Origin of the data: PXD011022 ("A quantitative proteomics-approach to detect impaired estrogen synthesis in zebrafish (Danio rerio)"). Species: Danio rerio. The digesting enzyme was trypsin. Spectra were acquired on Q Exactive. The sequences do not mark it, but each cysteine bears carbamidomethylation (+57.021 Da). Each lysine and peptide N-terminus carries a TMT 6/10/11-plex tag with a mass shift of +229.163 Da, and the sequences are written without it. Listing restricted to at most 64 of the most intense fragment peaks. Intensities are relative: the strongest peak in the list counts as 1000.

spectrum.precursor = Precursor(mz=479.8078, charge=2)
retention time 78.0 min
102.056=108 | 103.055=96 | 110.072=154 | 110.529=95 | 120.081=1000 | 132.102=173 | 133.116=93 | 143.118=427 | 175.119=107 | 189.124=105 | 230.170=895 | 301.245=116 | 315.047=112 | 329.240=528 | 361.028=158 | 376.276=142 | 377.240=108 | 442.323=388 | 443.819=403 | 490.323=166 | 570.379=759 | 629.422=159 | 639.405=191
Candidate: VLQSIGI
ID confidence: very likely
Alternative assignments: VLQSLGI (long shot)
Share of listed intensity explained: 49%
Fragment annotation, taking the likeliest candidate:
132.102 y(1)
189.124 y(2)
230.170 whole tag
301.245 a(1)
329.240 b(1)
442.323 b(2)
570.379 b(3)
639.405 b(4)-H2O